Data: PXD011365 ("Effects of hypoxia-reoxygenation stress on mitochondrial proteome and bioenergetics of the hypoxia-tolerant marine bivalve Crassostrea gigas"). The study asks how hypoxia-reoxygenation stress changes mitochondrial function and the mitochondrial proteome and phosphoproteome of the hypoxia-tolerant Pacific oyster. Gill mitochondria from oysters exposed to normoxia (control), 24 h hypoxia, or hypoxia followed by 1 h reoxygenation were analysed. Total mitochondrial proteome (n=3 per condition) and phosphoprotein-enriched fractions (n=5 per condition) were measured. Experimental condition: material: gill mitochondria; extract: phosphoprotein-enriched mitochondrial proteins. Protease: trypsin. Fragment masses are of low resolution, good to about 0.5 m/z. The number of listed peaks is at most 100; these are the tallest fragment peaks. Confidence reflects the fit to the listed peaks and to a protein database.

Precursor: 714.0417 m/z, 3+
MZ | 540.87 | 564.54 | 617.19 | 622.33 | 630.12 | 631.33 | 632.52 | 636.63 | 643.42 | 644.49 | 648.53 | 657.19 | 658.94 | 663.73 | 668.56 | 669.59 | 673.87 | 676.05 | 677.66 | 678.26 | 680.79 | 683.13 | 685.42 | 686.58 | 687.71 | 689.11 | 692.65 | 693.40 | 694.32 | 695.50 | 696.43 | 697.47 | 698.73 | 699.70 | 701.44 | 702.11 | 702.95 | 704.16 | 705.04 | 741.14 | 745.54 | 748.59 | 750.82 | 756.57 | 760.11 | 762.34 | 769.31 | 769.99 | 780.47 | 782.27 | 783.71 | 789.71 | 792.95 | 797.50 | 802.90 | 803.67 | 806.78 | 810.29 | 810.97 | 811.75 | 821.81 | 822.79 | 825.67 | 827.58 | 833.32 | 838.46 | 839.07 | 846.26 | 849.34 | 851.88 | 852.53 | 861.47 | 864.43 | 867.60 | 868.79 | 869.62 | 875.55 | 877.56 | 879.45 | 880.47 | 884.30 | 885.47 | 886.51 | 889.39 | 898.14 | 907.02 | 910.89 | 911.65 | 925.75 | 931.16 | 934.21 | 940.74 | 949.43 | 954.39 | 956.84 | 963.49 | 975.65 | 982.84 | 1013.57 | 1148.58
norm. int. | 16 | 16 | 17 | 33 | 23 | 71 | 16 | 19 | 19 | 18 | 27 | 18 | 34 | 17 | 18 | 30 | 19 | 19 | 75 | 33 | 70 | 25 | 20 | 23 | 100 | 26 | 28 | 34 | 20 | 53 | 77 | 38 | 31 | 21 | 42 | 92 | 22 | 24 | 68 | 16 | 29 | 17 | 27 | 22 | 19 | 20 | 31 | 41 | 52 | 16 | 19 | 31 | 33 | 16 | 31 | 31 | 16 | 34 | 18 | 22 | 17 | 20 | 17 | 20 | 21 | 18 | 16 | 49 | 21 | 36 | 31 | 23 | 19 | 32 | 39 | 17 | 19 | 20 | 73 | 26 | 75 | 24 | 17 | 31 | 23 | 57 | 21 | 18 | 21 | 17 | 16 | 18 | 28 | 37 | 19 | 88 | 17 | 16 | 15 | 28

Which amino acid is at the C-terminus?
Lysine, symbol K.

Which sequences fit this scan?
DVLDILDNHLIVSATTGESK (prob. 99%)

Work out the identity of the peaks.
y6 622.33
b11 2+ 631.33
b12 2+ 680.79
y7 693.40
y7 M+1 694.32
b14 2+ 760.11
y8 780.47
y15 2+ 792.95
y9 879.45
y9 M+1 880.47
b17 2+ 889.39
y17 2+ 907.02
b18 2+ 954.39
y18 2+ 963.49
b10 1148.58

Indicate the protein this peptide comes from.
14-3-3 protein epsilon (CGI_10024268, K1R5F2), residues 99 to 118; number of other genes with the same peptide: 1.

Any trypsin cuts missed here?
None present.

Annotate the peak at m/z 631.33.
The peak at m/z 631.33 is b11 2+: the first 11 residues (DVLDILDNHLI), charge 2+.